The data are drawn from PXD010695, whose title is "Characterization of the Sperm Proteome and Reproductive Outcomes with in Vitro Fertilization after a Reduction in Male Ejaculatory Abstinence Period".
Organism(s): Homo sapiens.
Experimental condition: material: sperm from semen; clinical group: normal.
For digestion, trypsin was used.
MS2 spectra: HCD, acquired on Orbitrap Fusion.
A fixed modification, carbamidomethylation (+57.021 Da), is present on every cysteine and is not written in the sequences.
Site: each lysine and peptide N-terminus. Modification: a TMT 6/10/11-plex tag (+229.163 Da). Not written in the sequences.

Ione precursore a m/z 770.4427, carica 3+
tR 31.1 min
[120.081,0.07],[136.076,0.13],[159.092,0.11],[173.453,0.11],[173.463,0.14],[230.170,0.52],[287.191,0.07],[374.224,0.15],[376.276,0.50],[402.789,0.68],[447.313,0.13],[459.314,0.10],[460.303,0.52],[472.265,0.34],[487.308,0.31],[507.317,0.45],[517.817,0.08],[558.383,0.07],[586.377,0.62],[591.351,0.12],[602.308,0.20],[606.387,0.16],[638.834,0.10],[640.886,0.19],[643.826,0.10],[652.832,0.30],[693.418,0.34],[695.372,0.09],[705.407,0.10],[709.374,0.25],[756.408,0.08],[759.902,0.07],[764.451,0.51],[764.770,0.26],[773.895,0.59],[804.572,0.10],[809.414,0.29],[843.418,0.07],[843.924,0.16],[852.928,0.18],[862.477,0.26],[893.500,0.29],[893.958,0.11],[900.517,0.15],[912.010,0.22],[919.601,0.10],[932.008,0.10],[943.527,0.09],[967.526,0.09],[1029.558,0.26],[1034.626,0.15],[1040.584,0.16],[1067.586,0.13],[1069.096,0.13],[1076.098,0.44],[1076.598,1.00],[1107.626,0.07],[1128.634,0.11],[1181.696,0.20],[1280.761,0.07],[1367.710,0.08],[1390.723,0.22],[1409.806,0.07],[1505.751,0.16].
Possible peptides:
1. GSIVWQEVFDDKAK, very strong
Share of listed intensity explained: 49% | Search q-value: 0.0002 | Organism: Homo sapiens | Precursor neutral mass: 2308.306 Da | Stretches of unproven order: W5-Q6
Peaks accounted for: 376.276 = y1 +K, 447.313 = y2 +A, 804.572 = y3 +K, 402.789 = y3++, 919.601 = y4 +D, 460.303 = y4++, 1034.626 = y5 +D, 517.817 = y5++, 1181.696 = y6 +F, 591.351 = y6++, 1280.761 = y7 +V, 640.886 = y7++, 1409.806 = y8 +E, 705.407 = y8++, 862.477 = y10++ +WQ, 912.010 = y11++ +V, 287.191 = b1 +G, 374.224 = b2 +S, 487.308 = b3 +I, 586.377 = b4 +V, 900.517 = b6 +WQ, 1029.558 = b7 +E, 1128.634 = b8 +V, 1390.723 = b10 +FD, 1505.751 = b11 +D, 932.008 = b12++ +K, 967.526 = b13++ +A, 459.314 = a3, 558.383 = a4, 764.770 = precursor-NH3+++, 120.081 = F immonium, 159.092 = W immonium, 230.170 = tag ion
Looks chimeric with: TIRPMDMETIEASVMK (3+, m/z 770.75): 507.317 = y2, 606.387 = y3, 693.418 = y4, 764.451 = y5, 893.500 = y6, 943.527 = b6, 1107.626 = y8, 1367.710 = y10